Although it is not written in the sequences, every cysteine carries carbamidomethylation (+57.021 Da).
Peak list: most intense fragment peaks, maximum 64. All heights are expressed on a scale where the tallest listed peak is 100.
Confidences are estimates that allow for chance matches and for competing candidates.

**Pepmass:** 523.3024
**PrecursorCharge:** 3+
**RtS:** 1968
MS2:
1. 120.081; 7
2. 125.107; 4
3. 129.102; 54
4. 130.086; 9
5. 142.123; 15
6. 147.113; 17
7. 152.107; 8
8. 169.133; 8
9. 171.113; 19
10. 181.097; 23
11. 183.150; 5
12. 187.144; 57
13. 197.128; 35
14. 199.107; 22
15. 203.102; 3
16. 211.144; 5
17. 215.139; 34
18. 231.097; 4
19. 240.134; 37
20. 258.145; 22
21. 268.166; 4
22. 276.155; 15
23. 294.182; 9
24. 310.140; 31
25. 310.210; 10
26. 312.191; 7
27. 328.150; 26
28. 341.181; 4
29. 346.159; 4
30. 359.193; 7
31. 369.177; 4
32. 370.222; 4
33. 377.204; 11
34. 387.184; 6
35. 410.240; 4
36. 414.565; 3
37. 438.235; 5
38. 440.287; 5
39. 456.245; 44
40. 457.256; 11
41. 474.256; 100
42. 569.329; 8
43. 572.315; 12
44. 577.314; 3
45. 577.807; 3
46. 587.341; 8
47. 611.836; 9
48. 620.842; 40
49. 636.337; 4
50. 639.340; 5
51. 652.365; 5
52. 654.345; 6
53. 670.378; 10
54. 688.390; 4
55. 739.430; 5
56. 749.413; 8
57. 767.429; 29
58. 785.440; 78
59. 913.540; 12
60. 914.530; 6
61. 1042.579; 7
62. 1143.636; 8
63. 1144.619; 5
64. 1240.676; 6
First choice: LTIPTEKPTIPTEK (high, 99%)
Mods: none
Precursor mass error: -1.0 ppm
Matched intensity: 82%
Bond coverage: 12 of 13
Stretches of unproven order: L1-T2
Explained peaks: 129.10 -> y1-H2O | 130.09 -> y1-NH3 | 147.11 -> y1 | 171.11 -> internal-PT-CO | 181.10 -> internal-PT-H2O | 183.15 -> internal-IP-CO | 187.14 -> a2 | 197.13 -> b2-H2O | 199.11 -> internal-PT | 203.10 -> internal-TE-CO | 211.14 -> internal-IP | 215.14 -> b2 | 231.10 -> internal-TE | 258.15 -> y2-H2O | 276.16 -> y2 | 294.18 -> internal-TIP-H2O | 310.14 -> internal-PTE-H2O | 310.21 -> b3-H2O | 312.19 -> internal-TIP | 328.15 -> internal-PTE | 359.19 -> y3-H2O | 377.20 -> y3 | 440.29 -> internal-KPTI | 456.25 -> y4-H2O | 474.26 -> y4 | 569.33 -> y5-H2O | 572.32 -> y10^2 | 587.34 -> y5 | 611.84 -> y11-H2O^2 | 620.84 -> y11^2 | 654.35 -> internal-PTEKPT | 670.38 -> y6-H2O | 688.39 -> y6 | 767.43 -> y7-H2O | 785.44 -> y7 | 913.54 -> y8 | 1042.58 -> y9 | 1143.64 -> y10 | 1240.68 -> y11

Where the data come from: Conditions of this sample: run type: standard. Peptides were fragmented with HCD. The sample consists of synthetic peptides.